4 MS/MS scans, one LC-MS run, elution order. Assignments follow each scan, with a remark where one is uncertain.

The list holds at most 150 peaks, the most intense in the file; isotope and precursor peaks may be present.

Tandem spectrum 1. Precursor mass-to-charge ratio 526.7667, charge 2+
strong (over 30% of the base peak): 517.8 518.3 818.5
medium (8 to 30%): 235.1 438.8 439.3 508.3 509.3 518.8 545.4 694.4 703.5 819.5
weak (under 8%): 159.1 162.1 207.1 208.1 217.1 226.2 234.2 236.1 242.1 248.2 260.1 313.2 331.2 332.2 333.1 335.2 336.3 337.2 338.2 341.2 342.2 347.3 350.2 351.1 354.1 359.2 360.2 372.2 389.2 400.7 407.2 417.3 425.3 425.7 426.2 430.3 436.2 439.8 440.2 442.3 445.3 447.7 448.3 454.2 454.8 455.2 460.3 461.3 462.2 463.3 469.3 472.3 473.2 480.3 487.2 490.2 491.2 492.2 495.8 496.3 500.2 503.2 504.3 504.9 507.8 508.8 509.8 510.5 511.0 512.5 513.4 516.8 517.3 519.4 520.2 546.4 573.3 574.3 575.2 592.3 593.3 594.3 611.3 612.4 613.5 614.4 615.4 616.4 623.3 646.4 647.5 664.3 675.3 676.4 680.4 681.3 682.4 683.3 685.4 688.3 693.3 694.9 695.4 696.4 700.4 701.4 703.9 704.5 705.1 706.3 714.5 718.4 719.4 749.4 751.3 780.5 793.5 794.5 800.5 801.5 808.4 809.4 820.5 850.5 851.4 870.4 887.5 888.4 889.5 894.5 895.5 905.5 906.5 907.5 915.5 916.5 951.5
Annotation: 207.1 is a2 | 235.1 is b2 | 332.2 is b3-H2O | 335.2 is y3 | 350.2 is b3 | 351.1 is b3 M+1 | 490.2 is b5-H2O | 491.2 is b5-H2O M+1 | 508.3 is b5 | 517.8 is precursor-H2O 2+ | 545.4 is y5 | 546.4 is y5 M+1 | 646.4 is y6 | 703.5 is y7 | 718.4 is b7 | 719.4 is b7 M+1 | 800.5 is y8-H2O | 818.5 is y8 | 905.5 is y9 | 906.5 is b9 | 907.5 is b9 M+1
What it could be:
- FSDGTPITSK (0.99)
Molecular formula: C46H73N11O17; Bonds covered: 7 of 9

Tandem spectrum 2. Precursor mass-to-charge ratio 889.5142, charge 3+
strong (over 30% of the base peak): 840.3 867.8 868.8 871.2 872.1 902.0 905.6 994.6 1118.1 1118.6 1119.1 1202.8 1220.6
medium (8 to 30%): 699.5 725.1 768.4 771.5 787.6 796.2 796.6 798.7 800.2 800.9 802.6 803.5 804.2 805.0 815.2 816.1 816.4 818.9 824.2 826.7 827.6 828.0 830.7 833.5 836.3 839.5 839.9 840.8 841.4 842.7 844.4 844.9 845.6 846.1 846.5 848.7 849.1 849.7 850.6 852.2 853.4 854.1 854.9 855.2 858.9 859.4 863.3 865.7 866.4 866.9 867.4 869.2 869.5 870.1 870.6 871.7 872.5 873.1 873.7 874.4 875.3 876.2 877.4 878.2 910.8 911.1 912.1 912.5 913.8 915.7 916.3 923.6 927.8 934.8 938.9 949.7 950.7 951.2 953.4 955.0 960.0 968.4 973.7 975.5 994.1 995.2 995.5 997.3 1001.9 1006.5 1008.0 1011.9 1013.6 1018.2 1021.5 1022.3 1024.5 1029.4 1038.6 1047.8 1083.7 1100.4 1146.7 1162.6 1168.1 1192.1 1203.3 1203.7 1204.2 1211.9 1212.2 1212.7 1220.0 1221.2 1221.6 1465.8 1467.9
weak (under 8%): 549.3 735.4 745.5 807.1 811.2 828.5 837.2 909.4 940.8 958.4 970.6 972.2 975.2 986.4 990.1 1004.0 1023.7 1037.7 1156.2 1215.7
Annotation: none made
What it could be: none found

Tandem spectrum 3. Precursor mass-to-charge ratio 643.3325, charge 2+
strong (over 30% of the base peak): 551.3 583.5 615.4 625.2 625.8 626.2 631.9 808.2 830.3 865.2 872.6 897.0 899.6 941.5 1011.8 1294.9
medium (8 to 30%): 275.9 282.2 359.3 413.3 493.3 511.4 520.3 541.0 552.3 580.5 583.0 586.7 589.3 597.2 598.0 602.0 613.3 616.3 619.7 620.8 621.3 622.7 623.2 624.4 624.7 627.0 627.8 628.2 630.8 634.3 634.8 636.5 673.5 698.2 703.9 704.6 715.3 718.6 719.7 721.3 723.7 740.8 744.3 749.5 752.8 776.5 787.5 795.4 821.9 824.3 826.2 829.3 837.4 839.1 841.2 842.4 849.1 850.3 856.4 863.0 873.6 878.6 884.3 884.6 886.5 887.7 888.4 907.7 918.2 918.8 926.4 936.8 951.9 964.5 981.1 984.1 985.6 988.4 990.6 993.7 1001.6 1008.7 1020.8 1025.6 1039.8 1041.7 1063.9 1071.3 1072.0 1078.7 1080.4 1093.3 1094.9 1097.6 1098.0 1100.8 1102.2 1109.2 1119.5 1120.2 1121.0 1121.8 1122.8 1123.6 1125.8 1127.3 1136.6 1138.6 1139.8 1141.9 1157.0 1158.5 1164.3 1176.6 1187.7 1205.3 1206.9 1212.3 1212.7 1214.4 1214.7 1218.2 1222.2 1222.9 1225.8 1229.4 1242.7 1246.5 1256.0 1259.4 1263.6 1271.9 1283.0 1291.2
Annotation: 1025.6 is y9
What it could be:
- YPQFFASQAVK (0.30)
- something unlisted (0.70)

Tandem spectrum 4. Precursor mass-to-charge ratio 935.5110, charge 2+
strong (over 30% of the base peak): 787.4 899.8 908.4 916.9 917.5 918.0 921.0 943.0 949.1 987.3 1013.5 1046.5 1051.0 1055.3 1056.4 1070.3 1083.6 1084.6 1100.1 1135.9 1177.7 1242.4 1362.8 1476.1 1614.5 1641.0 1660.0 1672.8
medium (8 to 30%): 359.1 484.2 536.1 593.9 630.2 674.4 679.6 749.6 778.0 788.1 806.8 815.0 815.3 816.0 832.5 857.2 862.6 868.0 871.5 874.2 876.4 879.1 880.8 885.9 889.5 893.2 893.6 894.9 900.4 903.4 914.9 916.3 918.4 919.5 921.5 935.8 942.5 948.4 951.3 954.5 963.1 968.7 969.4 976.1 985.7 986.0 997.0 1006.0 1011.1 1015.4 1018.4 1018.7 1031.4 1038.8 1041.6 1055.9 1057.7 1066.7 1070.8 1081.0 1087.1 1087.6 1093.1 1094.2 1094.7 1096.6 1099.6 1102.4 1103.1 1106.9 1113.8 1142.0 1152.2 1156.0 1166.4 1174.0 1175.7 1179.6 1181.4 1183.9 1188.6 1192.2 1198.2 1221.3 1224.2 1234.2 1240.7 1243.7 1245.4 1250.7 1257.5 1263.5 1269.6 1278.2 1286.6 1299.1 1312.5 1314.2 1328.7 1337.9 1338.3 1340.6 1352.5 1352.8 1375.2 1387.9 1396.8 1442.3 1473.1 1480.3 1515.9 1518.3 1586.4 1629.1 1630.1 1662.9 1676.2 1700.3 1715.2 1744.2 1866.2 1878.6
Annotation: none made
What it could be: unassigned

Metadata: Species listed for the study: Bifidobacterium longum subsp. infantis and Bifidobacterium longum subsp. infantis ATCC 15697 = JCM 1222 = DSM 20088. Mid-exponential cell pellets, PBS-washed, lysed in SDS and sonicated; S-Trap reduction, alkylation and trypsin digestion; ZipTip C18 cleanup; Easy-nLC 1000 nanoLC on Orbitrap Fusion, label-free, PEAKS search with 15N as a variable modification. Experimental condition: strain: ATCC 15697 (UMA 272); material: cells; medium: modified MRS with L-cysteine 0.03% only; time: mid-exponential phase. Enzymatic digestion was performed using trypsin. The mass spectrometer was Orbitrap Fusion. MS2 resolution: low (0.5 m/z tolerance).